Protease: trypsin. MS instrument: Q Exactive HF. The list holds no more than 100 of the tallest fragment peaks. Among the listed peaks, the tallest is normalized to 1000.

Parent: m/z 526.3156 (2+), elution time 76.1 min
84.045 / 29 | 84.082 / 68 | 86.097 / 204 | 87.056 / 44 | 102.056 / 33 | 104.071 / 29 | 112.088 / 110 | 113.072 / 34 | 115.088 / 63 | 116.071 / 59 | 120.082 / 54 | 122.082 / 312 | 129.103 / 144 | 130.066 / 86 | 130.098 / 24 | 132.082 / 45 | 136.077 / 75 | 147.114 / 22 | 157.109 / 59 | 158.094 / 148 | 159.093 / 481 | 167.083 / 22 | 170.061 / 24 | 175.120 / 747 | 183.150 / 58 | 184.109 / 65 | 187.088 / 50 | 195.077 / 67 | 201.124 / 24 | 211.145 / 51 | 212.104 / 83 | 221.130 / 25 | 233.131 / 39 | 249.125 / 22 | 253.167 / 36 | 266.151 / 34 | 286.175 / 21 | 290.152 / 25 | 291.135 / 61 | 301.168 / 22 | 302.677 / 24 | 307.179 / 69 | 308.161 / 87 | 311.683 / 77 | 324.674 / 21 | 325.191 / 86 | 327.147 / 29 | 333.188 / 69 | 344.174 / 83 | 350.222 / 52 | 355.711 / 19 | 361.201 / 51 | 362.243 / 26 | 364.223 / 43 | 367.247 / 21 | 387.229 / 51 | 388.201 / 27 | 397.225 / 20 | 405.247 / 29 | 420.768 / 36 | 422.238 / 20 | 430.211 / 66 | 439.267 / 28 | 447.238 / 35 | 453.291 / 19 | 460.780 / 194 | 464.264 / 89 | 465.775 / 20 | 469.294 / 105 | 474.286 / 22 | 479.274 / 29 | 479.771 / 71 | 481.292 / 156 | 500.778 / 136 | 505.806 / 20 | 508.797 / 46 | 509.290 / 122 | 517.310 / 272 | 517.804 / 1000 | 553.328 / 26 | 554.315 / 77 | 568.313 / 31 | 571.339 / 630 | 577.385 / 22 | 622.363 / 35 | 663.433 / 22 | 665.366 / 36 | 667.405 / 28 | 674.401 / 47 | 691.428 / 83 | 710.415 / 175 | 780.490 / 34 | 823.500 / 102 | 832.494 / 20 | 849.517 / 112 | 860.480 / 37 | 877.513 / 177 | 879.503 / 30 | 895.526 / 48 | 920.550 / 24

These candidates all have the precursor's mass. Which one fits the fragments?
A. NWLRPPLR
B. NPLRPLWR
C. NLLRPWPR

NPLRPLWR, option B.

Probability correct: 99%
Annotation: immonium L/I (86.097), a1 (87.056), immonium R-NH3 (112.088), y1-H2O (157.109), y1-NH3 (158.094), immonium W (159.093), y1 (175.120), internal PL-CO (183.150), a2 (184.109), b2-NH3 (195.077), internal PL (211.145), b2 (212.104), y4(2+) (286.175), b3-H2O (307.179), b3-NH3 (308.161), b3 (325.191), y2-NH3 (344.174), y5-NH3(2+) (355.711), y2 (361.201), y5(2+) (364.223), internal PLR (367.247), internal PLW (397.225), y6(2+) (420.768), y7-NH3(2+) (460.780), b4-NH3 (464.264), y7(2+) (469.294), y3 (474.286), b4 (481.292), prec-H2O(2+) (517.310), prec-NH3(2+) (517.804), y4-H2O (553.328), y4-NH3 (554.315), y4 (571.339), internal PLRPL (577.385), a6 (663.433), b6-NH3 (674.401), b6 (691.428), y5-NH3 (710.415), y6-NH3 (823.500), a7 (849.517), b7-NH3 (860.480), b7 (877.513), y7-NH3 (920.550)